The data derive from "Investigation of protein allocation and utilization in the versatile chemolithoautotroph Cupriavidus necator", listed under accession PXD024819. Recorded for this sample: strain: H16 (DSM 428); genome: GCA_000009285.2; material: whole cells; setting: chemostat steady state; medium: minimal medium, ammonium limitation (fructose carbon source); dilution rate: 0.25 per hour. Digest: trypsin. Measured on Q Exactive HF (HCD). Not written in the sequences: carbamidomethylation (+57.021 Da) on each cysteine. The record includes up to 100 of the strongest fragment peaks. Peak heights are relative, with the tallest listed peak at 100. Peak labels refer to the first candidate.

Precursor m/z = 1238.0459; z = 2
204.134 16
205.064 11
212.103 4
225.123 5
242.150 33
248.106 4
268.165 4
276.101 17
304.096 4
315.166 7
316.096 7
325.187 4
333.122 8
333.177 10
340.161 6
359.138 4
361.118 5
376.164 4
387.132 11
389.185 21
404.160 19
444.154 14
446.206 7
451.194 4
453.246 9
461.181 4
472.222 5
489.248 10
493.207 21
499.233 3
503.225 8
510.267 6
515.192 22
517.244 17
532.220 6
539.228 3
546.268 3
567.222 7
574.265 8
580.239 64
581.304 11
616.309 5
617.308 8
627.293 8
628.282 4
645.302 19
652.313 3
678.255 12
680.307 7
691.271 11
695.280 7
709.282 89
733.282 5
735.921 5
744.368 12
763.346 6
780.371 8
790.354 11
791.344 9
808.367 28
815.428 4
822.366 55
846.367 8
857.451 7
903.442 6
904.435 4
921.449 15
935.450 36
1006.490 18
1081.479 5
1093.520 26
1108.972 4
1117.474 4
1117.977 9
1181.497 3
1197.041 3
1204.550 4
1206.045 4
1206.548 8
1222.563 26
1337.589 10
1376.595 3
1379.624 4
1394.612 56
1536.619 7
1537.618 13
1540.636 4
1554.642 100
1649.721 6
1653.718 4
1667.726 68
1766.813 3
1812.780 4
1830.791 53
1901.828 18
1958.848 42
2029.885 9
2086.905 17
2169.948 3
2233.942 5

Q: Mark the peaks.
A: y2 (204.134) | M[Oxidation]G internal (205.064) | b2-NH3 (225.123) | b2 (242.150) | QM[Oxidation]-CO internal (248.106) | QM[Oxidation] internal (276.101) | y3-H2O (315.166) | b3-CH4SO (325.187) | QM[Oxidation]G internal (333.122) | y3 (333.177) | b3 (389.185) | QM[Oxidation]GA internal (404.160) | b4 (446.206) | b5-CH4SO (453.246) | a5 (489.248) | y4 (493.207) | b5-H2O (499.233) | b6-CH4SO (510.267) | b5 (517.244) | a6 (546.268) | b6 (574.265) | y5 (580.239) | b7-CH4SO (581.304) | a7 (617.308) | b7-H2O (627.293) | b7-NH3 (628.282) | b7 (645.302) | y6-H2O (691.271) | y6 (709.282) | b8-CH4SO (744.368) | a8 (780.371) | b8-H2O (790.354) | b8-NH3 (791.344) | b8 (808.367) | y7 (822.366) | b9-CH4SO (857.451) | b9-H2O (903.442) | b9 (921.449) | y8 (935.450) | y9 (1006.490) | b10 (1081.479) | y10 (1093.520) | y21^2 (1117.474) | y21^2 isotope (1117.977) | y22^2 (1181.497) | y11-H2O (1204.550) | precursor-CH4SO^2 (1206.045) | precursor-CH4SO^2 isotope (1206.548) | y11 (1222.563) | y12 (1337.589) | y13-H2O (1376.595) | y13 (1394.612) | y14-H2O (1536.619) | y14-NH3 (1537.618) | b15 (1540.636) | y14 (1554.642) | y15-H2O (1649.721) | b16 (1653.718) | y15 (1667.726) | b17 (1766.813) | y16-H2O (1812.780) | y16 (1830.791) | y17 (1901.828) | y18 (1958.848) | y19 (2029.885) | y20 (2086.905) | y21-CH4SO (2169.948) | y21 (2233.942)

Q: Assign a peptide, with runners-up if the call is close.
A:
1) IQM[Oxidation]GAGAYICGDESALIESCEGK - 99%

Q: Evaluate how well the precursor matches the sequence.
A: Calc. m/z 1238.0455, error +0.4 ppm.